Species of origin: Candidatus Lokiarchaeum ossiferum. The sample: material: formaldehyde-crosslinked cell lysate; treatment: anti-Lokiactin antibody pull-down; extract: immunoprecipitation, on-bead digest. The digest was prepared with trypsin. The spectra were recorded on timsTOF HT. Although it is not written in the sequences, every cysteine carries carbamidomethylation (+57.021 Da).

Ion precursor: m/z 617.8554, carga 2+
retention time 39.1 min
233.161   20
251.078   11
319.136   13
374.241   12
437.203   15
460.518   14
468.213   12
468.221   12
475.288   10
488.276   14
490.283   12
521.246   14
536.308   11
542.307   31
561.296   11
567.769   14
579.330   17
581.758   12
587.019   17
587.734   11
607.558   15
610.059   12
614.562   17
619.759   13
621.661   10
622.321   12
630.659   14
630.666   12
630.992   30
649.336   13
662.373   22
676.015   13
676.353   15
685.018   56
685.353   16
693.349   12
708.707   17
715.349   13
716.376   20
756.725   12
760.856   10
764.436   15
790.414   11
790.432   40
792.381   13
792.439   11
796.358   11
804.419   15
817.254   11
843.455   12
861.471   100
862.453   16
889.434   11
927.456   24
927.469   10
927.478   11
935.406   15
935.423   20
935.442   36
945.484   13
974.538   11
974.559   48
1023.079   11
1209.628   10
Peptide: IFIAQTEAITK
Probability correct: 90%
Formula: C57H95N13O17; Theoretical neutral mass: 1233.6969 Da; Precursor error: -0.5 ppm; Explained intensity: 23%; Bonds covered: 4 of 10; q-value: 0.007; Precursor neutral mass: 1233.696 Da; Order not shown by the fragments: I1-F2, T6-K11
Peaks accounted for: 233.161 = a2, 374.241 = b3, 662.373 = y6, 790.432 = y7, 843.455 = y8-18, 861.471 = y8, 974.559 = y9